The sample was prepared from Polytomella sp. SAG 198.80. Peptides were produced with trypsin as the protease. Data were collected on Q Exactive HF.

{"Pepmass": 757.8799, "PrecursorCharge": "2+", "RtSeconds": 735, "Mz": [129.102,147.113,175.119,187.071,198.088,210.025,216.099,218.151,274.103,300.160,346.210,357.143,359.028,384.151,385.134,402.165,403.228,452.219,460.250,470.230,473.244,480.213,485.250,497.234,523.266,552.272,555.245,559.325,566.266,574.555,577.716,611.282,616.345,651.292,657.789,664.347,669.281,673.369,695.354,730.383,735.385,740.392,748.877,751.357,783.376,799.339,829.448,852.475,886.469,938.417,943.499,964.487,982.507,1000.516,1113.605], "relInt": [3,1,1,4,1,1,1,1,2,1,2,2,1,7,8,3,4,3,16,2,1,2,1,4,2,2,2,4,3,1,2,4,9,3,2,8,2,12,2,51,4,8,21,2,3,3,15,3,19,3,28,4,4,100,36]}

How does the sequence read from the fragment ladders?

Since the precursor at m/z 757.8799 has charge 2+, its neutral mass is 1513.745 Da.

y series from the C-terminal end, starting value H2O + H+ (19.018):
y1 147.113: +128.095 = K
y2 218.151: +71.038 = A
y? 346.210: +128.059 = a gap that fits Q, or A + G (order open)
y? 403.228: +57.018 = G
y? 460.250: +57.022 = G
y? 559.325: +99.075 = V
y? 616.345: +57.020 = G
y? 673.369: +57.024 = G
y? 730.383: +57.014 = G
y? 829.448: +99.065 = V
y? 886.469: +57.021 = G
y? 943.499: +57.030 = G
y? 1000.516: +57.017 = G
y? 1113.605: +113.089 = L/I
How far from the last y ion to MH+? 401.15 = residues left unassigned

Starting from a proton (1.007), the b series reads from the N-terminus:
b2 216.099: +215.092 = a gap that fits N + T, or Q + S (order open)
b? 402.165: +186.066 = a gap that fits W, or A + D, or E + G (order open)

That gives [215.092 Da][186.066 Da]LGGGVGGGVGG[128.059 Da]AK; these steps do not settle the rest. Any L could be I.

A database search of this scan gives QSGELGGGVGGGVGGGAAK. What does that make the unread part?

215.092 Da is QS, whose residues add up to 215.091.
186.066 Da is GE, whose residues add up to 186.064.
128.059 Da is GA, whose residues add up to 128.059.
Peptide mass: 1513.748 Da (calculated).

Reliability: 99%
Explained peaks: 1000.516: y14 | 730.383: y10 | 1113.605: y15 | 943.499: y13 | 748.877: precursor-H2O^2 | 886.469: y12 | 460.250: y6 | 829.448: y11 | 673.369: y9 | 616.345: y8 | 385.134: b4-NH3 | 384.151: b4-H2O | 559.325: y7 | 497.234: b5-H2O | 187.071: int GE | 611.282: b7-H2O | 403.228: y5 | 938.417: b12-H2O | 402.165: b4 | 129.102: y1-H2O | 669.281: b8-NH3 | 555.245: b6-NH3 | 274.103: int SGE | 346.210: y4 | 147.113: y1 | 218.151: y2 | 216.099: b2 | 198.088: b2-H2O